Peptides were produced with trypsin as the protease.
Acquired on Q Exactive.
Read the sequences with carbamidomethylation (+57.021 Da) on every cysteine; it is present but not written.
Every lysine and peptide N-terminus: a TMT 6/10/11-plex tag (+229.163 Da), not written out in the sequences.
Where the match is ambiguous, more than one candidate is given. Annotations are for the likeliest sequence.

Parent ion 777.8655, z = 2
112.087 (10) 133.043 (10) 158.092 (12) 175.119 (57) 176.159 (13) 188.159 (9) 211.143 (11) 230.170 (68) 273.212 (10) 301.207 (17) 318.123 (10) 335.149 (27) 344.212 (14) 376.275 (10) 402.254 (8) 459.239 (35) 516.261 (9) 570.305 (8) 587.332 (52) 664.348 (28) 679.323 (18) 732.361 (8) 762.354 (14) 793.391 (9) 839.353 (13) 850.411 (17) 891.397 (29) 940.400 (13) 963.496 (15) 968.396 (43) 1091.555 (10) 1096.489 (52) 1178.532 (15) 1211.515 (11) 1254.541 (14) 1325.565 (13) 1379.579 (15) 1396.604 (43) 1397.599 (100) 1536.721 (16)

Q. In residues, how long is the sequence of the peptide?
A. Its length is 11 residues.

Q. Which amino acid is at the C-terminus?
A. Arginine (R).

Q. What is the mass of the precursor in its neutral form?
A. Mass (neutral) 1553.716 Da, computed as (m/z − 1.00728) × 2.

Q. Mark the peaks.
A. 175.119 y1, 587.332 y5, 1096.489 y9, 1211.515 y10, 344.212 b1, 459.239 b2, 516.261 b3, 679.323 b4, 839.353 b5, 968.396 b6, 1178.532 b8, 158.092 y1-NH3, 570.305 y5-NH3, 940.400 a6, 112.087 Imm-R-NH3, 133.043 Imm-C(cam), 230.170 tag ion

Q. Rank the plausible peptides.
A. NDGYCEPLMAR
Estimated confidence: confident, 99%

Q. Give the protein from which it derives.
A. Cadherin 1 (A0A4Y6A8A5), residues 3827 to 3837 (other genes whose proteins hold it: 1).